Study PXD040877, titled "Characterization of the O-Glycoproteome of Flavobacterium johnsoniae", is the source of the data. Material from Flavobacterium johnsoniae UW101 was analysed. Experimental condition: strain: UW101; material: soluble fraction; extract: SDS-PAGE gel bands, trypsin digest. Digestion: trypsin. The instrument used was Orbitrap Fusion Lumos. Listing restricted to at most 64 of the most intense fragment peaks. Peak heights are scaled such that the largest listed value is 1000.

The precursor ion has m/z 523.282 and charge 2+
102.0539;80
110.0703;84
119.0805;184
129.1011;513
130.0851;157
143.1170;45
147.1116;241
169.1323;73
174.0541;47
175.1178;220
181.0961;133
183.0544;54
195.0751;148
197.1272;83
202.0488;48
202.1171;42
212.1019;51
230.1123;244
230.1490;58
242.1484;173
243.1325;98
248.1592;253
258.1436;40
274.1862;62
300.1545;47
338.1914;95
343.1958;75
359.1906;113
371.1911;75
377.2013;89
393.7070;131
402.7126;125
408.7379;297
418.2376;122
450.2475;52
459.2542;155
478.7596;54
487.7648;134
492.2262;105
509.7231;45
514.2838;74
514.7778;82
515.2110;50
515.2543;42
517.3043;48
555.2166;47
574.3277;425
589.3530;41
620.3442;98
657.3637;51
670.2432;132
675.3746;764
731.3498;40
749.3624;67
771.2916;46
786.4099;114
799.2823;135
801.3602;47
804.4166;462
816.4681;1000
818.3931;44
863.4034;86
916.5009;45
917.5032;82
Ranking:
* AGLETGVKDR (prob. 0.99)
Chemical formula: C43H76N14O16
Calculated monoisotopic mass: 1044.5564 Da
Explained intensity: 40%
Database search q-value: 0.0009
Source protein: 4-hydroxyphenylpyruvate dioxygenase (Fjoh_0729, A5FM06)
Neutral mass: 1044.549 Da
Annotated peaks: 102.0539 imm. E, 175.1178 y(1), 242.1484 b(3), 258.1436 internal TGV, 300.1545 internal GLE, 338.1914 y(6)++, 343.1958 a(4), 371.1911 b(4), 393.7070 y(7)-H2O++, 402.7126 y(7)++, 418.2376 y(3), 450.2475 y(8)-H2O++, 459.2542 y(8)++, 478.7596 y(9)-H2O++, 487.7648 y(9)++, 517.3043 y(4), 574.3277 y(5), 657.3637 y(6)-H2O, 675.3746 y(6), 786.4099 y(7)-H2O, 804.4166 y(7), 917.5032 y(8)